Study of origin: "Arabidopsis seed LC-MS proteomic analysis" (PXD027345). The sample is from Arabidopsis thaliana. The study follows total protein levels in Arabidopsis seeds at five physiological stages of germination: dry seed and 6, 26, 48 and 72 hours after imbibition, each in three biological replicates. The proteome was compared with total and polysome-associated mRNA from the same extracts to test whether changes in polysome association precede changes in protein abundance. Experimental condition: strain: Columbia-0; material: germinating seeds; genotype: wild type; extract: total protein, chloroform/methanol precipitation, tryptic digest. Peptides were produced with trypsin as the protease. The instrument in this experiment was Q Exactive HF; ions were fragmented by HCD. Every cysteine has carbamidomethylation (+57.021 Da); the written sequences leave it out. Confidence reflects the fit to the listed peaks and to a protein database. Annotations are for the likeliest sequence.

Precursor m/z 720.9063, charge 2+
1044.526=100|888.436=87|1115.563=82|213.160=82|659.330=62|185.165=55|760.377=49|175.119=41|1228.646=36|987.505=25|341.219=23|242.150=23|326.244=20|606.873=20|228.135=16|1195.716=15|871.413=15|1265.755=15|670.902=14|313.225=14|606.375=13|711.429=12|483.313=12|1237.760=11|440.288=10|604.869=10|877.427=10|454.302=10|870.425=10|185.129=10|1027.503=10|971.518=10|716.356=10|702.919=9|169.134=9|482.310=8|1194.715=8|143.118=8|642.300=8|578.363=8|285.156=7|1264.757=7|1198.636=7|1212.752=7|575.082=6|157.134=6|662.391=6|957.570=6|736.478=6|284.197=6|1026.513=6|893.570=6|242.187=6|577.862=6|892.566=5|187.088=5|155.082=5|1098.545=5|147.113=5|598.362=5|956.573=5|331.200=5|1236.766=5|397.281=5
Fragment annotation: 175.119: y1 +R | 659.330: y5 | 760.377: y6 +T | 888.436: y7 +Q | 987.505: y8 +V | 1044.526: y9 +G | 1115.563: y10 +A | 1228.646: y11 +I | 213.160: b2 +LV | 326.244: b3 +I | 397.281: b4 +A | 454.302: b5 +G | 642.300: y5-17 | 870.425: y7-18 | 871.413: y7-17 | 1026.513: y9-18 | 1027.503: y9-17 | 1098.545: y10-17 | 185.165: a2 | 157.134: internal-IA-28 | 185.129: internal-IA | 228.135: internal-VQ | 242.150: internal-IAG | 284.197: internal-VIA | 285.156: internal-GVQ | 341.219: internal-VIAG
Interpretation: LVIAGVQTPNCIR
Est. probability: 99%
Mods: only the fixed ones
Share of listed intensity explained: 71%
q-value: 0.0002
Residues whose order the peaks leave open: L1-V2, P9-I12